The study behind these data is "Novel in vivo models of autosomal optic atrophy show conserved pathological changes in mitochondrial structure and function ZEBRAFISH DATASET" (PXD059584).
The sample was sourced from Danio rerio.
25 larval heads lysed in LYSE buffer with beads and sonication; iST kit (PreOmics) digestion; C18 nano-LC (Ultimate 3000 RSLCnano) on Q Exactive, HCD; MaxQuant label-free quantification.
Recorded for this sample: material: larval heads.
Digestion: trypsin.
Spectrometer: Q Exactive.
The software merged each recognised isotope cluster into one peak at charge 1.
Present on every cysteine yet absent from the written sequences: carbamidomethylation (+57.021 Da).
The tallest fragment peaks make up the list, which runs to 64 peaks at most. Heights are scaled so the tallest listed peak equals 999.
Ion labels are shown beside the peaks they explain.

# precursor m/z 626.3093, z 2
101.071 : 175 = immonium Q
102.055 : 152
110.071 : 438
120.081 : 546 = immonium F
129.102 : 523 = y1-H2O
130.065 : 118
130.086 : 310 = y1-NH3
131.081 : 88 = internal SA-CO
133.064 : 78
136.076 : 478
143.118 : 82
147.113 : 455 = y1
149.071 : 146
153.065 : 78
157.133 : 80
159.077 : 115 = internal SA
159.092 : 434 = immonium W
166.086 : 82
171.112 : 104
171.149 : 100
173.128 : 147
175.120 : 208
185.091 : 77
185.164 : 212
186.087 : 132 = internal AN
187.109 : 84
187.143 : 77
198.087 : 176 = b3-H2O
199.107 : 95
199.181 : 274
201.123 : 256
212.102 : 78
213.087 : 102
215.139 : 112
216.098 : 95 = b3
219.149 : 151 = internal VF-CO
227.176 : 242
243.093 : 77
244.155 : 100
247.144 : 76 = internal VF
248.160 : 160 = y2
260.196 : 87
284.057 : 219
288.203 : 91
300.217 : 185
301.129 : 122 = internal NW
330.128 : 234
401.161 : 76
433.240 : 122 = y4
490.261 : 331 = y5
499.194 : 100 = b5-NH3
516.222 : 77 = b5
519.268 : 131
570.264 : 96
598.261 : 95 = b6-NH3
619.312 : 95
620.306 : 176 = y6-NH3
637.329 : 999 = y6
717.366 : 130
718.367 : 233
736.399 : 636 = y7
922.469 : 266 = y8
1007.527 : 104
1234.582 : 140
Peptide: GSANWVFGGQTK (prob. 99%)
PTMs: none; Molecular formula: C56H82N16O17; Theoretical neutral mass: 1250.6044 Da; Precursor mass error: -0.3 ppm; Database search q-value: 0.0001; Protein match: Titin isoform X1 (ttn.2, A0AC58GHF7); Protein positions: 27283-27294; Protein's organism: Danio rerio